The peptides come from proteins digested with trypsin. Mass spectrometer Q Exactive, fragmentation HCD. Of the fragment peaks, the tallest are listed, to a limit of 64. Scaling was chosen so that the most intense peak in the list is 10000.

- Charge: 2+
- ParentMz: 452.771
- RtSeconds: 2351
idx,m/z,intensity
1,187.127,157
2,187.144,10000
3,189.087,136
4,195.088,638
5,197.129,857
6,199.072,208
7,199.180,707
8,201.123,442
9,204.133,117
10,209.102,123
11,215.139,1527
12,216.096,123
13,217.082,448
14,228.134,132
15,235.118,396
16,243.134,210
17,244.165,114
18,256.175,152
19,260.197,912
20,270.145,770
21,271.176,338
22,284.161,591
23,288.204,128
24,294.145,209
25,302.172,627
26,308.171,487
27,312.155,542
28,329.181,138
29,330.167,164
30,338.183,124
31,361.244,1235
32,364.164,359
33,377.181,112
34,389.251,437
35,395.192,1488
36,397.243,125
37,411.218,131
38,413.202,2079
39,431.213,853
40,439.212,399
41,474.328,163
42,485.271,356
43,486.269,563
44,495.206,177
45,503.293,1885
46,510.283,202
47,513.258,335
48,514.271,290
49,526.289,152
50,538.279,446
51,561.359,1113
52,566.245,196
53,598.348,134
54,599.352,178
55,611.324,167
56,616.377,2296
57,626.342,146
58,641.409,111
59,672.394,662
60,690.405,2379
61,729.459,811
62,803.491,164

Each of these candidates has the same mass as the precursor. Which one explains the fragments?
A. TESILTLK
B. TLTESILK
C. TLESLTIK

C
Series b and y, matched ions: 5 for A, 4 for B and 8 for C.

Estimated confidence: secure
Assigned peaks: 187.144 a2; 189.087 int. ES-CO; 197.129 b2-H2O; 199.072 int. ES-H2O; 201.123 int. SL; 215.139 b2; 217.082 int. ES; 243.134 int. LE; 260.197 y2; 284.161 int. SLT-H2O; 302.172 int. SLT; 312.155 int. LES-H2O; 330.167 int. LES; 361.244 y3; 413.202 b4-H2O; 431.213 b4; 474.328 y4; 526.289 b5-H2O; 561.359 y5; 672.394 y6-H2O; 690.405 y6; 803.491 y7
Likely co-fragmented peptide: HGIMVVGPAMC(cam)GK [z=3] - 195.088 b2; 204.133 y2; 308.171 b3; 364.164 y3; 439.212 b4; 495.206 y4; 538.279 b5; 566.245 y5